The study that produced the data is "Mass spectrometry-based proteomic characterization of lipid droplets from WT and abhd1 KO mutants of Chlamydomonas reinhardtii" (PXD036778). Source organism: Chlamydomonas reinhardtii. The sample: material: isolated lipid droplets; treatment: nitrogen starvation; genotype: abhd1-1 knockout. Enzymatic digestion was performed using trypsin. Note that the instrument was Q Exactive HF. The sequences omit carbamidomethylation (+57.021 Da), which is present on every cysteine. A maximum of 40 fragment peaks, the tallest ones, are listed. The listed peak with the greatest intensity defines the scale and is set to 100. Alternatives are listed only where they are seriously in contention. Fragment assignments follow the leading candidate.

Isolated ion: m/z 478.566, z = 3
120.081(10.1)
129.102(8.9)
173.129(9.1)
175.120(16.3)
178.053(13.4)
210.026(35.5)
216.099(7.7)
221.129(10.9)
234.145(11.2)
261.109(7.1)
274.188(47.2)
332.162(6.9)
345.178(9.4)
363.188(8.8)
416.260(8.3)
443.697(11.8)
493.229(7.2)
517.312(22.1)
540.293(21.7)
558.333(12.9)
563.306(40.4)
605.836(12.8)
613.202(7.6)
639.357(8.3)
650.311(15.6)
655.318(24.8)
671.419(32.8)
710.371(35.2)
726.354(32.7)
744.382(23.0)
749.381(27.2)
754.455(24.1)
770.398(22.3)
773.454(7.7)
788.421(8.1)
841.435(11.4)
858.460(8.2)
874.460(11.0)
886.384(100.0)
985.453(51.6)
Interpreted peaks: 120.08 = immonium F, 173.13 = a2, 175.12 = y1, 274.19 = y2, 443.70 = y7²⁺, 493.23 = y8²⁺, 655.32 = y5, 726.35 = y6, 886.38 = y7, 985.45 = y8
Proposed peptide: VTTFVCAHEDVR (99%)
Chemical formula: C61H96N18O20S; Calculated mass: 1432.6769 Da; Matched intensity: 39%; Bond coverage: 6 of 11; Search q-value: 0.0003; Organism: Chlamydomonas reinhardtii; Observed mass: 1432.676 Da